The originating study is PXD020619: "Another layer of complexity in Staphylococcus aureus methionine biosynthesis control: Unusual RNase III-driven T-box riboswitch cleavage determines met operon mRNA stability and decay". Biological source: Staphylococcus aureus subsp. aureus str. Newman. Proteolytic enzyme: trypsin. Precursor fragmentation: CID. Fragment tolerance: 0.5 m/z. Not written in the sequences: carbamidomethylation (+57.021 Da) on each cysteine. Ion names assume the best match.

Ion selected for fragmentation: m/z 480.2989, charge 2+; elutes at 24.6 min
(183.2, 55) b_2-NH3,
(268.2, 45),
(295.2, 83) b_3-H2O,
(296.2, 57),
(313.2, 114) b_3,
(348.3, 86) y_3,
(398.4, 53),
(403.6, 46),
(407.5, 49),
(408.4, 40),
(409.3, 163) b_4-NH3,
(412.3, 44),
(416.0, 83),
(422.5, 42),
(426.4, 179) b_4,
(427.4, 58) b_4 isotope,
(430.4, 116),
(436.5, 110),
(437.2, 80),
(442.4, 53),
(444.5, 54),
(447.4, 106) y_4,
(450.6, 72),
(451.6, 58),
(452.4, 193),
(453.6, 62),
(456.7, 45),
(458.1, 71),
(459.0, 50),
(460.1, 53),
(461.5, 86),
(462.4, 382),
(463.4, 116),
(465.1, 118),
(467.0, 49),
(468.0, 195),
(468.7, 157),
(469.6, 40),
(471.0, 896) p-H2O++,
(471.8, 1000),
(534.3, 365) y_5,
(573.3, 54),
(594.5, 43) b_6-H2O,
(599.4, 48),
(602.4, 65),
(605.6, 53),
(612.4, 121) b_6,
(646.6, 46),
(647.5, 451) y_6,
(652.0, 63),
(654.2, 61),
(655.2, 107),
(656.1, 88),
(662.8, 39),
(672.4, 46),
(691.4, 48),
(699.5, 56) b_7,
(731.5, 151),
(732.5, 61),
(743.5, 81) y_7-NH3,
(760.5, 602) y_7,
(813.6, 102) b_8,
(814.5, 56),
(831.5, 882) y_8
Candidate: KAILSVSNK (confident, 99%)
Mass error: +2.2 ppm
Explained intensity: 49%
Order taken from the database: none